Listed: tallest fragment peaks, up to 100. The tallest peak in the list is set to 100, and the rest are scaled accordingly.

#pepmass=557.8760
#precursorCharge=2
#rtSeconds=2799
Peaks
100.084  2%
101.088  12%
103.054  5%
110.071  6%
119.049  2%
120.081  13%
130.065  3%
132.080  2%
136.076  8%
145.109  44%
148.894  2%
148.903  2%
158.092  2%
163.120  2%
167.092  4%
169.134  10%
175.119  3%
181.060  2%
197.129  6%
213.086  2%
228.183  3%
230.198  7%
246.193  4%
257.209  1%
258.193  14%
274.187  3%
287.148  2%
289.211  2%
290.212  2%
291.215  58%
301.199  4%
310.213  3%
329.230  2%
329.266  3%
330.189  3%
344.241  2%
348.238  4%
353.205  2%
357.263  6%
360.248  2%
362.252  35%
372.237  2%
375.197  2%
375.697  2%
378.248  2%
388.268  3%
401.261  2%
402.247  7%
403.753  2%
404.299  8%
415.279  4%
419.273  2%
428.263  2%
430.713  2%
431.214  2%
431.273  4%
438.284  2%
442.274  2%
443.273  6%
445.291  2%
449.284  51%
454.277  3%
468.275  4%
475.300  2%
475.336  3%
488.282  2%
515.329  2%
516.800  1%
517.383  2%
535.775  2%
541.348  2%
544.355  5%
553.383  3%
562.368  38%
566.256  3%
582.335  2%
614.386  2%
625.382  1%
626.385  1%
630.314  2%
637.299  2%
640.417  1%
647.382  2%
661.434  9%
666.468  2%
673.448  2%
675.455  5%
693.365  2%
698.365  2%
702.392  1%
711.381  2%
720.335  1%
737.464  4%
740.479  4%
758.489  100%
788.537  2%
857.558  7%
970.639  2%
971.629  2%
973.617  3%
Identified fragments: {"y1 +K[iTRAQ4plex]": 291.215, "y2 +A": 362.252, "y3 +S": 449.284, "y4 +L": 562.368, "y5 +V": 661.434, "y6 +P": 758.489, "y7 +V": 857.558, "b1 +[iTRAQ4plex]-L": 258.193, "b2 +V": 357.263, "b4 +PV": 553.383, "b5 +L": 666.468, "y1-NH3": 274.187, "y2-H2O": 344.241, "y3-H2O": 431.273, "y4-H2O": 544.355, "y6-H2O": 740.479, "a1": 230.198, "a2": 329.266, "internal VP-CO": 169.134, "internal VP": 197.129, "internal PVL": 310.213, "whole tag": 145.109}
Suggested sequence: [iTRAQ4plex]-LVPVLSAK[iTRAQ4plex] (99%)
Chemical formula: C47[13C]6H95N11[15N]2O12
Theoretical neutral mass: 1113.7365 Da
Source protein: Transaldolase (TALDO1, P37837)
Neutral mass: 1113.737 Da
Residues whose order the peaks leave open: none

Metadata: Sample species: Homo sapiens. Experimental condition: material: brain vessel tissue; groups in itraq mix: control and three intracranial aneurysm subgroups (pooled). Digested with trypsin. Instrument: LTQ Orbitrap (fragmentation by HCD).